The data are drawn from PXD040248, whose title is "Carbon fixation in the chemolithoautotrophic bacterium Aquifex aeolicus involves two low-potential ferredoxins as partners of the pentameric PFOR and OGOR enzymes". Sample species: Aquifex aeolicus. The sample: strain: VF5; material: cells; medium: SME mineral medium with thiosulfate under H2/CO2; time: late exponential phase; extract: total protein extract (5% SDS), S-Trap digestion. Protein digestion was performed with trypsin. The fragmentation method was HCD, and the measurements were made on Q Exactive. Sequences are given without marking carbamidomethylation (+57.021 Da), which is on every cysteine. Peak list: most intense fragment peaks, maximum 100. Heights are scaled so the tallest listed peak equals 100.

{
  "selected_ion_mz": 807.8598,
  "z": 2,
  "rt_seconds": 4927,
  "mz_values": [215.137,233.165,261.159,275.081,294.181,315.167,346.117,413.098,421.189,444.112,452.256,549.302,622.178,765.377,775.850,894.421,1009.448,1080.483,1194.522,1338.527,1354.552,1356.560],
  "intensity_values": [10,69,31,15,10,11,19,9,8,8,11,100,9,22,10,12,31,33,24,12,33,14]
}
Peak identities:
- y2 +FK, 294.181
- y4 +GT, 452.256
- y5 +P, 549.302
- y7 +SE, 765.377
- y8 +E, 894.421
- y9 +D, 1009.448
- y10 +A, 1080.483
- y11 +N, 1194.522
- y12 +C, 1354.552
- b2 +FI, 261.159
- b3 +C, 421.189
- a2, 233.165
- internal CN, 275.081
- internal CNA, 346.117
Candidate: FICNADESEPGTFK
Match confidence: 0.99
Modified residues: only the fixed ones; Formula: C70H103N17O25S; Monoisotopic mass: 1613.7032 Da; Error: +1.2 ppm; Matched intensity: 83%; Backbone bonds with an ion: 9 of 13; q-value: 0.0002; Protein match: NADH-quinone oxidoreductase subunit F (nuoF, O66841); Protein positions: 89-102; Taxon: Aquifex aeolicus; Neutral mass: 1613.705 Da; Residues the ladder does not order: F1-I2, S8-E9, G11-T12, F13-K14